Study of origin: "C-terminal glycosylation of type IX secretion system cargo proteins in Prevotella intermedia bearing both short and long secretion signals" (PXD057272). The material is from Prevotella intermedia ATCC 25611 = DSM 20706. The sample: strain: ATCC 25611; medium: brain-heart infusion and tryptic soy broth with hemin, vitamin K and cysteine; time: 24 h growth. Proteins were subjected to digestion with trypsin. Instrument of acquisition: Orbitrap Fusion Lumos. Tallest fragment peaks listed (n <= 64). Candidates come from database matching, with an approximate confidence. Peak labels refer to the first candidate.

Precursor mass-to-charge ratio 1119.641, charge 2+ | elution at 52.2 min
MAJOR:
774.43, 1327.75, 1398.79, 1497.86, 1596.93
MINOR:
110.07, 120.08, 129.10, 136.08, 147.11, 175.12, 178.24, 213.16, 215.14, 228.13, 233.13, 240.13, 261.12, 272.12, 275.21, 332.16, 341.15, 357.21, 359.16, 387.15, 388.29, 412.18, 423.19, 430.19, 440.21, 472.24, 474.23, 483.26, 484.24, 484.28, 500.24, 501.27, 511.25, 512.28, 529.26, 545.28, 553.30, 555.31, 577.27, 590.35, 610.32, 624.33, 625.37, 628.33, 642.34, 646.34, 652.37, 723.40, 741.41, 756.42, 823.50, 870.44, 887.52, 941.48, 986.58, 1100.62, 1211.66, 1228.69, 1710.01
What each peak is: 129.10 = y1-H2O, 147.11 = y1, 213.16 = internal VI, 228.13 = internal VQ, 240.13 = b3-H2O, 272.12 = internal VGD, 275.21 = y2, 357.21 = internal DIK, 359.16 = internal SVGD, 387.15 = internal PSSD, 388.29 = y3, 412.18 = b5-H2O, 430.19 = b5, 500.24 = internal PSSDI, 501.27 = a6, 511.25 = b6-H2O, 529.26 = b6, 590.35 = y5, 624.33 = b7-H2O, 628.33 = internal PSSDIK, 642.34 = b7, 723.40 = b8-H2O, 741.41 = b8, 756.42 = y7-H2O, 774.43 = y7, 887.52 = y8, 986.58 = y9, 1100.62 = y10, 1211.66 = y11-NH3, 1228.69 = y11, 1327.75 = y12, 1398.79 = y13, 1497.86 = y14, 1596.93 = y15, 1710.01 = y16
Interpretation: ASVGDVIVVAVQNVIPSSDIKK, 99%
Mods: none
Calculated monoisotopic mass: 2237.2631 Da
Explained intensity: 71%
Cleavages seen: 15 of 21
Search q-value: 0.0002
Protein match: Large ribosomal subunit protein uL14 (rplN, A0A0H5B628)
Organism: Prevotella intermedia
Precursor neutral mass: 2237.267 Da
Cleavage: one end was not made by the enzyme
Residues whose order the peaks leave open: A1-D5, P16-S17, S18-D19